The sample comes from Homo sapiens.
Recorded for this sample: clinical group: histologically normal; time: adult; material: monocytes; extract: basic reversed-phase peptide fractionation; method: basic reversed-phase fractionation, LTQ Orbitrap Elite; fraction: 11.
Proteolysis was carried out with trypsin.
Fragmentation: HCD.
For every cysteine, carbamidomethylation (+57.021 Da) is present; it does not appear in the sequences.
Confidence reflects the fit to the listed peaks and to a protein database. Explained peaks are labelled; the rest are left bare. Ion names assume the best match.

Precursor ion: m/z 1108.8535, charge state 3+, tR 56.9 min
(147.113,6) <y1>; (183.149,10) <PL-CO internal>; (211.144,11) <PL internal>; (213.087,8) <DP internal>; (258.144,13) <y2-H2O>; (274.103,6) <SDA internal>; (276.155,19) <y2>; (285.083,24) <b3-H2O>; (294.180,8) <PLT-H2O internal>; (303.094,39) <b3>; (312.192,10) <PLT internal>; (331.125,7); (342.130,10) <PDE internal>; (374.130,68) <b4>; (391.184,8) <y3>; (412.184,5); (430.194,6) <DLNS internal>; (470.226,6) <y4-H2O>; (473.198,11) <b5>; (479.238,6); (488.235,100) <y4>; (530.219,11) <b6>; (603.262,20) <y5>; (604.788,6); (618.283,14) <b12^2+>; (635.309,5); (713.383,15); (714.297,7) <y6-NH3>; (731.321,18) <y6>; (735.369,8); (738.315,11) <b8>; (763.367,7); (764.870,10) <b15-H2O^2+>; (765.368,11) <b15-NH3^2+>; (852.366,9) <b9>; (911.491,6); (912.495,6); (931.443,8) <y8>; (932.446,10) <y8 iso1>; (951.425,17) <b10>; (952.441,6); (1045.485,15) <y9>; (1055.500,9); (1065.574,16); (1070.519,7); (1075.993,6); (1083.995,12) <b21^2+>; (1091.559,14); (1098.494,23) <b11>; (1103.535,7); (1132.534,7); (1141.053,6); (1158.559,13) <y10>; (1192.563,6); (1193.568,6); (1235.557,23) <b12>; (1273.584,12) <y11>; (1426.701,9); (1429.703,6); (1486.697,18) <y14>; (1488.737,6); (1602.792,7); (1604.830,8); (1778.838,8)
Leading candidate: (carb)-GSDAVGAHNVFHPLTYEGGVDLNSIQDPDEK
How sure: high
Mods: carbamylation on the N-terminus | Theoretical neutral mass: 3323.5331 Da | Mass error: +1.7 ppm | Share of listed intensity explained: 75% | Protein: Protein FAN (NSMAF, Q92636) | Location: 520-550 | Precursor neutral mass: 3323.539 Da | Order not shown by the fragments: G1-D3, A7-H8, P13-E17, G18-V20, S24-I25